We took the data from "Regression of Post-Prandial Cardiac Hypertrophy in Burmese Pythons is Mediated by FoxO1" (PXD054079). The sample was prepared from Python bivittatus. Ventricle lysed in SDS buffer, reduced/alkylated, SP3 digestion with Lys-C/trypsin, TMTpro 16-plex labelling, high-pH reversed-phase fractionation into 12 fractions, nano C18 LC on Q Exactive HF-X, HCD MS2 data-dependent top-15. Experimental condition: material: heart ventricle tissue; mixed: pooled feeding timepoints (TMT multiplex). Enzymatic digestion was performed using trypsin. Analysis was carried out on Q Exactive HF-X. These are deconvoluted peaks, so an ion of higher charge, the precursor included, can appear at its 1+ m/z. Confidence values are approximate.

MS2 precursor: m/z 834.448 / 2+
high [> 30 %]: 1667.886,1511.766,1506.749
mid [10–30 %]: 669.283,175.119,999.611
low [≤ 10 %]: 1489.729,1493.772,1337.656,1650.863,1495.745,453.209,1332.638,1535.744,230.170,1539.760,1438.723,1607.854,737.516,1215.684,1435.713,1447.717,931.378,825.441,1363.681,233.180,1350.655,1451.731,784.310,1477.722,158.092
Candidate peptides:
1. [+304.2071]-K[+304.2071]FDSEYDR (almost certain)
Modified residues: a TMTpro tag on the N-terminus and a TMTpro tag on K1
Molecular formula: C62[13C]14H116N14[15N]4O23
Calculated mass: 1666.8812 Da
Explained intensity: 53%
Cleavages seen: 5 of 7
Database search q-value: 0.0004
Source protein: Matrin-3 (MATR3, A0A9F2QXG2)
Location: 244-251
Neutral mass: 1666.881 Da
Assigned peaks: y1-NH3+ (158.09); y1+ (175.12); y3+ (453.21); y5+ (669.28); b1+ (737.52); y6+ (784.31); precursor-H2O++ (825.44); y7+ (931.38); b3+ (999.61); b5+ (1215.68); b7+ (1493.77); precursor+ (1667.89)